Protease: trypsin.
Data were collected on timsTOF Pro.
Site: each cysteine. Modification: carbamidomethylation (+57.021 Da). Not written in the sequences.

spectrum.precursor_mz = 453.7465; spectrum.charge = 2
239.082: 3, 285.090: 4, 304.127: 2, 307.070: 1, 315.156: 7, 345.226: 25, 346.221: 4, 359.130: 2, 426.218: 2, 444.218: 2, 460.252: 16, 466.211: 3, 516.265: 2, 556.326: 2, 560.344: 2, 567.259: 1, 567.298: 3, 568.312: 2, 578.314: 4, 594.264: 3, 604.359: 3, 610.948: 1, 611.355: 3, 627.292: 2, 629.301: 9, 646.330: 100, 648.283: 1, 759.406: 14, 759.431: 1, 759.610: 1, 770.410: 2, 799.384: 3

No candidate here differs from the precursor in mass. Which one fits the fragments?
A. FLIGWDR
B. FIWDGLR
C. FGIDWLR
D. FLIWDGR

B
b and y ions with a match: 2 for A, 4 for B, 1 for C and 2 for D.

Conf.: 99%
Identified fragments: 646.33 y5+, 345.23 y3+, 460.25 y4+, 759.41 y6+, 629.30 y5-NH3+, 315.16 y5-NH3++